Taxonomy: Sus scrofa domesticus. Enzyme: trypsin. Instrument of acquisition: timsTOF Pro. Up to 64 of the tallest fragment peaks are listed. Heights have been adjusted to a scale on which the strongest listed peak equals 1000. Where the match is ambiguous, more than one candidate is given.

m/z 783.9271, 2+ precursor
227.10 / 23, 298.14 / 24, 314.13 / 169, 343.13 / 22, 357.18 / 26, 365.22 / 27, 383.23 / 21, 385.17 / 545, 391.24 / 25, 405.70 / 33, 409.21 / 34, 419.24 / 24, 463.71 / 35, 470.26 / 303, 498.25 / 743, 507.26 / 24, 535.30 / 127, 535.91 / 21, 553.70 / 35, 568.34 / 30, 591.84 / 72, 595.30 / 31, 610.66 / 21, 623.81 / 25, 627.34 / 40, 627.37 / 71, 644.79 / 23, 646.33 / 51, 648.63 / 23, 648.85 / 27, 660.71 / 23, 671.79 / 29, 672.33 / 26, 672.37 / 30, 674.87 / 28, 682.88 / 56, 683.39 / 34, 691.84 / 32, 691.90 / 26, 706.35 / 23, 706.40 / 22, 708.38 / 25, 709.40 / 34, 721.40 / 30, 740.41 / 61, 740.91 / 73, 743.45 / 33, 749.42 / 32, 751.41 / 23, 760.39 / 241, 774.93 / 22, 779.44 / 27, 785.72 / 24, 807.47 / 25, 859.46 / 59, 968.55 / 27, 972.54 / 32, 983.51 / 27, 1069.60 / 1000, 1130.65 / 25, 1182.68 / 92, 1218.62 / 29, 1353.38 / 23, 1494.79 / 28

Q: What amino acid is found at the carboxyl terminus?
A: Arginine, symbol R.

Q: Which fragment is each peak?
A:
1069.60,y9+
498.25,b5+
385.17,b4+
470.26,a5+
760.39,y6+
314.13,b3+
535.30,y9++
1182.68,y10+
740.91,y13++ M+1
591.84,y10++
627.37,y11++
740.41,y13++
859.46,y7+
682.88,y12-H2O++
972.54,y8+
595.30,b6+
357.18,a4+
691.90,y12++
708.38,b7+
807.47,b8+
227.10,PE internal
774.93,prec-H2O++

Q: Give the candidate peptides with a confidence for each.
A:
#1 SPEALPLVNEDVKR	0.99

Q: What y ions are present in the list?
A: y6, y7, y8, y9, y10, y11, y12 and y13.

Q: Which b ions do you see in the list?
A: b3, b4, b5, b6, b7 and b8.